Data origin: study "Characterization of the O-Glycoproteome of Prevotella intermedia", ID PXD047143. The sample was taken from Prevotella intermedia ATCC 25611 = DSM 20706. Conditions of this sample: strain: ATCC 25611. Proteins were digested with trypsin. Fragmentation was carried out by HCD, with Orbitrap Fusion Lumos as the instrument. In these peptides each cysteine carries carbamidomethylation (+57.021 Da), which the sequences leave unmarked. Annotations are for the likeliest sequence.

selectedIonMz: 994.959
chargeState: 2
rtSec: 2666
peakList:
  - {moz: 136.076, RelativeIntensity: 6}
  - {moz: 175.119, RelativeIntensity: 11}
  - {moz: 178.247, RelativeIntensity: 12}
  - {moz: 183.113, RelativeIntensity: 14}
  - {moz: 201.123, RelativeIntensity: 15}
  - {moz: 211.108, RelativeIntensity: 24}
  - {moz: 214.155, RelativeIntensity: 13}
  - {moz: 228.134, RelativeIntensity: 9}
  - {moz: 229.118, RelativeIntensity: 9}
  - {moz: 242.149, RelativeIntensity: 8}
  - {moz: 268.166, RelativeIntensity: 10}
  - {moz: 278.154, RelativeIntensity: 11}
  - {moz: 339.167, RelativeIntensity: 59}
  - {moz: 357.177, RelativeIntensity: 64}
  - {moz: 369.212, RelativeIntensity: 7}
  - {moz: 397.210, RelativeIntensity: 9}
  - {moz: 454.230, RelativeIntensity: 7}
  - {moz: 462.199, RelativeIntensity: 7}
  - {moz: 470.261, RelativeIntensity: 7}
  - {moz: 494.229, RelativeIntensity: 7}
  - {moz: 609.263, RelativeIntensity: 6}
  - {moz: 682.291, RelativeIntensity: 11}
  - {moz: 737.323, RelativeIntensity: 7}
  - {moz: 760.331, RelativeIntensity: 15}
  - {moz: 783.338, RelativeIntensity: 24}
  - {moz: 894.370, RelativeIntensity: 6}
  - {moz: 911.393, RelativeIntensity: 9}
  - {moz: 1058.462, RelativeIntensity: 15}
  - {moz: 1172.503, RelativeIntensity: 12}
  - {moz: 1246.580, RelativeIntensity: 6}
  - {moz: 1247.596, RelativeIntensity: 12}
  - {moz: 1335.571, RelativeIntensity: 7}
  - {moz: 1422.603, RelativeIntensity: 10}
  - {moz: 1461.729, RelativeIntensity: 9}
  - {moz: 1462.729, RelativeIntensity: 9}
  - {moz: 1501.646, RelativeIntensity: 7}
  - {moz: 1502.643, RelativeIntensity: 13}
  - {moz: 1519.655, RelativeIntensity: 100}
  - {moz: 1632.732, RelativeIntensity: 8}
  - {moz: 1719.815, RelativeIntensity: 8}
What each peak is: y2 +MK (278.154); y4 +SE (494.229); y6 +GM (682.291); y7 +T (783.338); y8 +Q (911.393); y9 +F (1058.462); y10 +N (1172.503); y11 +Y (1335.571); y12 +S (1422.603); y13 +P (1519.655); y13(2+) (760.331); y14 +L (1632.732); b2 +EV (229.118); b3 +Q (357.177); b4 +L (470.261); y8-17 (894.370); y13-18 (1501.646); b2-18 (211.108); b3-18 (339.167); a2 (201.123); int QL-28 (214.155); int VQ (228.134); int QL (242.149); int PSYN (462.199); int PSYNF (609.263); int PSYNFQ (737.323); Y immonium (136.076)
Match: EVQLPSYNFQTGMSEMK 0.99
PTMs: none; Molecular formula: C86H133N21O29S2; Bond coverage: 12 of 16; Order not fixed by the main ion series: E1-V2, G12-M13, S14-E15, M16-K17